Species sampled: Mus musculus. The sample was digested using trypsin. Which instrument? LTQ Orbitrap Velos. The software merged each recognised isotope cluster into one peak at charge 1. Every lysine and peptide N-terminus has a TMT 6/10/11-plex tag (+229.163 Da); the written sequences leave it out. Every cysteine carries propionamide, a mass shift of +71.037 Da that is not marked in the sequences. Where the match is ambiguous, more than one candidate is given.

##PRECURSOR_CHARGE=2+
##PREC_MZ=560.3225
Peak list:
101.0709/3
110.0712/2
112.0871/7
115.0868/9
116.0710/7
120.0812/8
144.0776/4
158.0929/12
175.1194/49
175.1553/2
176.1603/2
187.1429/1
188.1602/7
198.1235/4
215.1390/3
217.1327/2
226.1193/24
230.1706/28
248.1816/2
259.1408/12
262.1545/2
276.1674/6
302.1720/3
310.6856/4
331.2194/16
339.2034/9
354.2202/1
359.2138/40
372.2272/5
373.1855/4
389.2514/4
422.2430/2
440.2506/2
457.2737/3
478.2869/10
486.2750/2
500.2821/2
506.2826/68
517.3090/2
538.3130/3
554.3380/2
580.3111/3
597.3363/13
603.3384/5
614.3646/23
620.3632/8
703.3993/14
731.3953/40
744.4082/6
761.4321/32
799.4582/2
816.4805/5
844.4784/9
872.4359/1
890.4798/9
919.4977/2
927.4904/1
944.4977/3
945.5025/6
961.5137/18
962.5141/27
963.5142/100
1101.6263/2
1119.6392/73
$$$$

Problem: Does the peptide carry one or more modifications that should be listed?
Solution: No reportable modification.

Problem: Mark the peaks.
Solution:
y1: 175.1194
y2: 276.1674
y3: 389.2514
y4: 517.3090
y5: 614.3646
y6: 761.4321
b1: 359.2138
b2: 506.2826
b3: 603.3384
b4: 731.3953
b5: 844.4784
y1-17: 158.0929
y2-17: 259.1408
y3-17: 372.2272
y4-17: 500.2821
y5-17: 597.3363
y6-17: 744.4082
a1: 331.2194
a2: 478.2869
a4: 703.3993
a5: 816.4805
precursor: 1119.6392
LT-28 internal: 187.1429
PQ-28 internal: 198.1235
LT internal: 215.1390
PQ internal: 226.1193
PQL internal: 339.2034
FPQ internal: 373.1855
PQLT internal: 440.2506
FPQL internal: 486.2750
Imm-Q: 101.0709
Imm-R-17: 112.0871
Imm-F: 120.0812
tag ion: 230.1706

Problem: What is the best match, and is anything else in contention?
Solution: {"EFPQLTR": "99%"}